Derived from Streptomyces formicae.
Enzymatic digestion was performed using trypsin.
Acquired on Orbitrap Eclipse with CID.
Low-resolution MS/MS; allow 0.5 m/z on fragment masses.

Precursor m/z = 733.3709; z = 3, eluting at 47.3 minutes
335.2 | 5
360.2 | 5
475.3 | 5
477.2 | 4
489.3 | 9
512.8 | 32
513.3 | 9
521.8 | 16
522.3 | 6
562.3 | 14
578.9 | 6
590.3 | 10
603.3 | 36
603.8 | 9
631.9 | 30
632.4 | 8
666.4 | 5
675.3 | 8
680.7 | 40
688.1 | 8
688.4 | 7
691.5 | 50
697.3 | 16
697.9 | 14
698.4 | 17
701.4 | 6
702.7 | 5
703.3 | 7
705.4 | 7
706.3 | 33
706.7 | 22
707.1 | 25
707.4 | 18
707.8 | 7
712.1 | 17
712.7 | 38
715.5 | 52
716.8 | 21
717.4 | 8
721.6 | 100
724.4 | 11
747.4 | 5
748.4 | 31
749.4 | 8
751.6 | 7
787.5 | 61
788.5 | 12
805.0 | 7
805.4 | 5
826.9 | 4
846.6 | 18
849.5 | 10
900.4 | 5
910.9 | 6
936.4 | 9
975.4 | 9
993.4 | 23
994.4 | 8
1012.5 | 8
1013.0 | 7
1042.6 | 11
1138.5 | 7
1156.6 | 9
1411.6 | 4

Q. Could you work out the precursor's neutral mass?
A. Taking the proton mass 1.00728 off the m/z and then multiplying by 3 gives 2197.091 Da.

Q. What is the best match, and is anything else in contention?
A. (+304.21)-VASPQPSAYGSTGTTENAR
Confidence: near certain

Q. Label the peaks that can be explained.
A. 360.2: y3; 475.3: b2; 489.3: y4; 521.8: b8²⁺; 562.3: b3; 578.9: y11²⁺; 590.3: y5; 603.3: b9²⁺; 631.9: b10²⁺; 666.4: b11-H2O²⁺; 675.3: b11²⁺; 691.5: y6; 697.3: y14-H2O²⁺; 706.3: y14²⁺; 716.8: b12-H2O²⁺; 748.4: y7; 749.4: y7 iso1; 787.5: b5; 788.5: b5 iso1; 805.0: b14²⁺; 846.6: b15-H2O²⁺; 849.5: y8; 910.9: b16-H2O²⁺; 936.4: y9; 975.4: y10-H2O; 993.4: y10; 994.4: y10 iso1; 1012.5: b18²⁺; 1042.6: b8; 1138.5: y11-H2O; 1156.6: y11; 1411.6: y14

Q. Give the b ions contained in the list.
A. b2, b3, b5, b8, b9, b10, b11, b14 and b18.

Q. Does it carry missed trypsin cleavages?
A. It has none.